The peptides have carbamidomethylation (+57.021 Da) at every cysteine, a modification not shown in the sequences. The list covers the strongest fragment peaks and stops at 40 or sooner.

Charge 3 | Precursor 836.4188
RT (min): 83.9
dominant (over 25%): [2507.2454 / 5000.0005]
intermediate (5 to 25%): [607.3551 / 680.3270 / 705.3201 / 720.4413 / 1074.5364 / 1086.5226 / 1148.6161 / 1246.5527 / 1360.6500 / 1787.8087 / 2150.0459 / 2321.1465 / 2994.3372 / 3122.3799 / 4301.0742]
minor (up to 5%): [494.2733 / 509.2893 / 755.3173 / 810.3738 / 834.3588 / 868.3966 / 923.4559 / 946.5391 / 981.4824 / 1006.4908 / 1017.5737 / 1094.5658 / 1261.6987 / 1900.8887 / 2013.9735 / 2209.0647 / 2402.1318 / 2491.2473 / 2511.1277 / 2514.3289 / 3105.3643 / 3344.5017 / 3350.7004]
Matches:
1. SILGHVLPEAMICYLENHGPEK (confidence 90%)
Elemental formula: C111H175N29O33S2; Calculated mass: 2506.2349 Da; Mass error: -0.1 ppm; Bond coverage: 9 of 21; Order not fixed by the main ion series: S1-V6, P8-E9, E16-K22
Peak annotations: b10 2+ = 509.2893 | b6 = 607.3551 | y11 2+ = 680.3270 | b7 = 720.4413 | y7 = 810.3738 | y8 = 923.4559 | b9 = 946.5391 | b10 = 1017.5737 | y9 = 1086.5226 | b11 = 1148.6161 | y10 = 1246.5527 | b12 = 1261.6987 | y15 = 1787.8087 | y16 = 1900.8887 | p = 2507.2454

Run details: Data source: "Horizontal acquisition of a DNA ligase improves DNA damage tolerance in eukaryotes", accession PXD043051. This sample is of Adineta vaga origin. Experimental condition: material: whole animal soluble protein extract. Digestion of the proteins employed trypsin. MS/MS acquired on timsTOF Pro.